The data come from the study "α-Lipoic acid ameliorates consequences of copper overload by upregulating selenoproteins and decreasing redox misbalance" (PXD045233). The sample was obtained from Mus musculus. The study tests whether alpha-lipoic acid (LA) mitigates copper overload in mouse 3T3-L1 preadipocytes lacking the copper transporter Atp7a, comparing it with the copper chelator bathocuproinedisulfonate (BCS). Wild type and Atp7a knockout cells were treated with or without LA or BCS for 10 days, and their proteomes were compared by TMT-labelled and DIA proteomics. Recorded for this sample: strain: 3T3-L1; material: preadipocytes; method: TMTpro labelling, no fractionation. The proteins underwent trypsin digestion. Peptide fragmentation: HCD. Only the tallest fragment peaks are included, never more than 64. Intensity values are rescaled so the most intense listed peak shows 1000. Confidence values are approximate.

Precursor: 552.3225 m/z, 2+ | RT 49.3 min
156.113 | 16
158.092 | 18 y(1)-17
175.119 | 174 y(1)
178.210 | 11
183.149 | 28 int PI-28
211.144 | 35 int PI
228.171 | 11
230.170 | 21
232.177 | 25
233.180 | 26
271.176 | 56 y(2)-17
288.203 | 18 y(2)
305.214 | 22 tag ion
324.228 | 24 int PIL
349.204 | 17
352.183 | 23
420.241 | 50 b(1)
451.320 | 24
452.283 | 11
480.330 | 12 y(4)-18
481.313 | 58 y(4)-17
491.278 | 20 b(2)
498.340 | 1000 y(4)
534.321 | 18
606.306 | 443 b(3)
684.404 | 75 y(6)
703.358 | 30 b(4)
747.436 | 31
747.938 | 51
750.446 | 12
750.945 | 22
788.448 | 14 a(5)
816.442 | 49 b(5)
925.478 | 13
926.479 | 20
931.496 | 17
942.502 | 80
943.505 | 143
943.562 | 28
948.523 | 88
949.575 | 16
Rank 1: [TMTpro]-DADPILR - 0.99
Modified residues: a TMTpro tag on the N-terminus; Elemental formula: C42[13C]7H83N11[15N]2O15; Error: -0.2 ppm; Bond coverage: 6 of 6; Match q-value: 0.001; Protein's organism: Mus musculus